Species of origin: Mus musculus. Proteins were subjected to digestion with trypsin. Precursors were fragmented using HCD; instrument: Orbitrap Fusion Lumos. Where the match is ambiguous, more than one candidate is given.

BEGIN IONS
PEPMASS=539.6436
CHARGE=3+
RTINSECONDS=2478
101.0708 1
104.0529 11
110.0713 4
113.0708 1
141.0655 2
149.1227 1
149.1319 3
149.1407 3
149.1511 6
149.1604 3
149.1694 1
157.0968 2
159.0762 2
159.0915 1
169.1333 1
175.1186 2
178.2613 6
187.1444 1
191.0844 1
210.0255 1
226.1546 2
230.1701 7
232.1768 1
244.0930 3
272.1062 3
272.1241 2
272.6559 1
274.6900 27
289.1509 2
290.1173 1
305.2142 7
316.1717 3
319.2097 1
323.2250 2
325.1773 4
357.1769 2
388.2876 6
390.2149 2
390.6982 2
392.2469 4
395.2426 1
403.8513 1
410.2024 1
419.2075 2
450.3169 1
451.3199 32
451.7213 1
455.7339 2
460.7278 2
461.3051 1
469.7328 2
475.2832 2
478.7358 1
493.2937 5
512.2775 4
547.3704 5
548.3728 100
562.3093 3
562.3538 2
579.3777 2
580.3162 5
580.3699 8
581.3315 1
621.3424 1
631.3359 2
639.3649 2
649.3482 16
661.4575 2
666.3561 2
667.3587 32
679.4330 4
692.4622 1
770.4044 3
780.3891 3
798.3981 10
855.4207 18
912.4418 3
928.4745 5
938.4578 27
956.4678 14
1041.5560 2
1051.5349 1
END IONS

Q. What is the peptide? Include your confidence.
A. [TMTpro]-STSSMGTLPK[TMTpro] (confidence 99%)

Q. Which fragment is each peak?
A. 104.05 immonium M, 141.07 int. GT-H2O, 159.08 int. GT, 272.11 int. MGT-H2O, 274.69 y2 2+, 290.12 int. MGT, 305.21 intact tag, 392.25 b1, 451.32 y1, 475.28 b2-H2O, 493.29 b2, 548.37 y2, 639.36 a4, 649.35 b4-H2O, 661.46 y3, 667.36 b4, 770.40 a5, 780.39 b5-H2O, 798.40 b5, 855.42 b6, 928.47 a7, 938.46 b7-H2O, 956.47 b7, 1051.53 b8-H2O

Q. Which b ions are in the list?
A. b1, b2, b4, b5, b6 and b7.